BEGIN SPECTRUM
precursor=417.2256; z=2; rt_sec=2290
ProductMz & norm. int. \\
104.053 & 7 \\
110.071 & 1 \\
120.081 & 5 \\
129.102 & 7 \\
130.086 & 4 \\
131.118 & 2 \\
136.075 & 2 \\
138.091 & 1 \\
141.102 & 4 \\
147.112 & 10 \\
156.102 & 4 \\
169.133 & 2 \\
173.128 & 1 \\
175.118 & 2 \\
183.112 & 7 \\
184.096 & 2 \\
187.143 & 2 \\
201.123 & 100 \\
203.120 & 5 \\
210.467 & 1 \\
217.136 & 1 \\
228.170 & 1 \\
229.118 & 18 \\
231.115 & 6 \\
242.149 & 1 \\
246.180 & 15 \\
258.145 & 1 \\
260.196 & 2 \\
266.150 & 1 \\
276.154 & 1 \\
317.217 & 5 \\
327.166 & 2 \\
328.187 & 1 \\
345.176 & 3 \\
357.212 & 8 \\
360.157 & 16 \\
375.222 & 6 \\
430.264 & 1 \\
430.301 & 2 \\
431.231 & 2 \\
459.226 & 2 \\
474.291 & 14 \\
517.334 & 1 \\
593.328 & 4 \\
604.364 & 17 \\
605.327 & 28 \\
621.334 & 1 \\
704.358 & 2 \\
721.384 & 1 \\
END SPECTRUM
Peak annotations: 147.112 is y1 +K; 260.196 is y2 +L; 375.222 is y3 +D; 474.291 is y4 +V; 360.157 is b3 +LMD; 459.226 is b4 +V; 129.102 is y1-18; 130.086 is y1-17; 357.212 is y3-18; 217.136 is a2; 431.231 is a4; 328.187 is internal VDL; 104.053 is imm. M
Proposed sequence: LMDVDLK - 0.70; or LDMVDLK - 0.25
Measured neutral mass: 832.437 Da

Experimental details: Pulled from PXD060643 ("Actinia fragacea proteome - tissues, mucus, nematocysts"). The origin of the sample is Actinia fragacea. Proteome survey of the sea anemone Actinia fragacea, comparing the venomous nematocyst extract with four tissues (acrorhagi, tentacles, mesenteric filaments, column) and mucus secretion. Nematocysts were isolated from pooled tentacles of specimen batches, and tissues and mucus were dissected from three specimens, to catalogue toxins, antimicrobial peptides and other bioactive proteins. Recorded for this sample: material: nematocysts; extract: SDT buffer protein extract, trypsin digest. The proteins were cleaved with trypsin. The mass spectrometer used for acquisition was Q Exactive HF.